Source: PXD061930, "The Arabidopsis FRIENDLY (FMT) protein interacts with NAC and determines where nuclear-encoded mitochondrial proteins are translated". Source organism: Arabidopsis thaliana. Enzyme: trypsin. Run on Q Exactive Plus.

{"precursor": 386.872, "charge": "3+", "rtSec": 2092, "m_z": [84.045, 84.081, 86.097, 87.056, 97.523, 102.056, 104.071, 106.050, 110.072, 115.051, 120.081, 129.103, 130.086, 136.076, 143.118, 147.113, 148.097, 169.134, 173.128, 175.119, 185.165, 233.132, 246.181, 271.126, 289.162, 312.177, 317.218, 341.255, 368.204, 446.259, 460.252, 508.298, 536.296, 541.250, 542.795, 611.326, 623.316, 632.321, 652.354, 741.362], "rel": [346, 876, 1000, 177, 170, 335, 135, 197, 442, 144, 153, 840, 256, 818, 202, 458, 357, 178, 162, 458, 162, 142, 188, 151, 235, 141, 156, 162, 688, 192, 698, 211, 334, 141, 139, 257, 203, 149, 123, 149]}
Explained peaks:
175.12: y1 +R
460.25: y4 +PST
623.32: y5 +Y
368.20: b3 +RPN
233.13: b4(2+) +P
536.30: b5 +A
508.30: a5
87.06: imm(N)
136.08: imm(Y)
What it could be:
#1 RPNPAYPSTR, probability 99%
PTMs: none; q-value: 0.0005; Observed mass: 1157.594 Da; Order not fixed by the main ion series: R1-N3, P7-T9
Likely interfering peptide: KVLAGGGEEAVK, charge 3, m/z 386.56; its peaks: y1 147.11, y2 246.18, y3 317.22, b3 341.26, y4 446.26, y6 632.32